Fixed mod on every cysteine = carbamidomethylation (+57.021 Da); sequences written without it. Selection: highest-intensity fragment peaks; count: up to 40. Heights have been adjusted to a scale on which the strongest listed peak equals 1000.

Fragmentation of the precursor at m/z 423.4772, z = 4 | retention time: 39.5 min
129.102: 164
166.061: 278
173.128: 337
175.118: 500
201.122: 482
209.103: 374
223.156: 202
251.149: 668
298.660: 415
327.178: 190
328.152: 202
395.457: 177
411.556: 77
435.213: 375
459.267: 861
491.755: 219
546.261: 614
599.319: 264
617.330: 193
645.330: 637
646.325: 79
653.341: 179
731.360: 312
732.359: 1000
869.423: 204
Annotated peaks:
internal LS-28 173.128
y1 175.118
internal LS 201.122
internal HA 209.103
a2 223.156
b2 251.149
b5(2+) 298.660
y6(2+) 327.178
y8(2+) 435.213
y4 459.267
y9(2+) 491.755
y6 653.341
y8 869.423
Peptide candidates:
1. LHAHHLLSEGHANVR 99%
Modifications: none
Molecular formula: C73H115N27O20
Calculated monoisotopic mass: 1689.8812 Da
Precursor mass error: -0.9 ppm
Cleavages seen: 7 of 14
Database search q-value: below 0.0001
Protein match: tRNA sulfurtransferase (thiI, Q88CY4)
Neutral mass: 1689.880 Da
Order not fixed by the main ion series: L1-H2, A3-H5, S8-E9, G10-H11, A12-V14

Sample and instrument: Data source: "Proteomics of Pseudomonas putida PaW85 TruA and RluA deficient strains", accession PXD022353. The sample was prepared from Pseudomonas putida KT2440. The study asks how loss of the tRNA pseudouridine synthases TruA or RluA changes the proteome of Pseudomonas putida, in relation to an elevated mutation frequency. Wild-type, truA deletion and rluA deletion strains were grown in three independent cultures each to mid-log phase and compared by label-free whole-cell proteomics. Experimental condition: strain: PaW85 (KT2440 isogenic); material: whole cells; genotype: truA deletion; medium: M9 glucose + casamino acids; time: mid-log phase. Protein digestion was performed with trypsin. Mass spectrometer: LTQ Orbitrap XL.